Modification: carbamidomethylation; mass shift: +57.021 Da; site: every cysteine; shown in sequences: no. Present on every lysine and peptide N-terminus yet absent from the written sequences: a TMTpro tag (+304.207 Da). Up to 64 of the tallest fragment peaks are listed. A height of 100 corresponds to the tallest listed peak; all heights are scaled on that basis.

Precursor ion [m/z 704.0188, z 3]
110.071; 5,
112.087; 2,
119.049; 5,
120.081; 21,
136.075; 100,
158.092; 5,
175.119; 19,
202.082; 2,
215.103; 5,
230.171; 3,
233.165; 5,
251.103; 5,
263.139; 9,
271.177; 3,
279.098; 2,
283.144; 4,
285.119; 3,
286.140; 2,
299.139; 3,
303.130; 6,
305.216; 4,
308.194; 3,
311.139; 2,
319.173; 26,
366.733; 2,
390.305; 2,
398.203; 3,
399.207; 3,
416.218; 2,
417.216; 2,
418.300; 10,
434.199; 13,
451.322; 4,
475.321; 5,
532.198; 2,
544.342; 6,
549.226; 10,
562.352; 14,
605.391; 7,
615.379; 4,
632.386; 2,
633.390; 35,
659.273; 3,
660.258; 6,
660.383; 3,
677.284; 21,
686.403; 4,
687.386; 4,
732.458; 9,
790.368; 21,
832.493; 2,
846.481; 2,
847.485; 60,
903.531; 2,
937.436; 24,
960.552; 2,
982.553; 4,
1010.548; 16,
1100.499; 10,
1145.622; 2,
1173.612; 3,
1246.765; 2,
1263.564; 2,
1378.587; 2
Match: LGSAVDYYFIQDDGSR
Reliability: secure, 99%
Elemental formula: C88[13C]7H141N21[15N]2O31; Monoisotopic mass: 2109.0339 Da; Bond coverage: 14 of 15; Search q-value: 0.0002; Protein's organism: Homo sapiens
Fragment assignments: 112.087 [imm. R-NH3], 120.081 [imm. F], 136.075 [imm. Y], 158.092 [y(1)-NH3], 175.119 [y(1)], 215.103 [VD internal], 251.103 [DY-CO internal], 279.098 [DY internal], 283.144 [YF-CO internal], 286.140 [AVD internal], 305.216 [tag ion], 311.139 [YF internal], 319.173 [y(3)], 390.305 [a(1)], 418.300 [b(1)], 434.199 [y(4)], 475.321 [b(2)], 532.198 [y(5)-NH3], 544.342 [b(3)-H2O], 549.226 [y(5)], 562.352 [b(3)], 605.391 [a(4)], 615.379 [b(4)-H2O], 633.390 [b(4)], 659.273 [y(6)-H2O], 660.258 [y(6)-NH3], 677.284 [y(6)], 732.458 [b(5)], 790.368 [y(7)], 847.485 [b(6)], 937.436 [y(8)], 982.553 [a(7)], 1010.548 [b(7)], 1100.499 [y(9)], 1145.622 [a(8)], 1173.612 [b(8)], 1263.564 [y(10)], 1378.587 [y(11)]

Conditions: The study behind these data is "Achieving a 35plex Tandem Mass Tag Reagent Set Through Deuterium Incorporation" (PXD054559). Source organism: Homo sapiens. Experimental condition: material: cells. Protease for the digest: trypsin. Precursors were fragmented using HCD.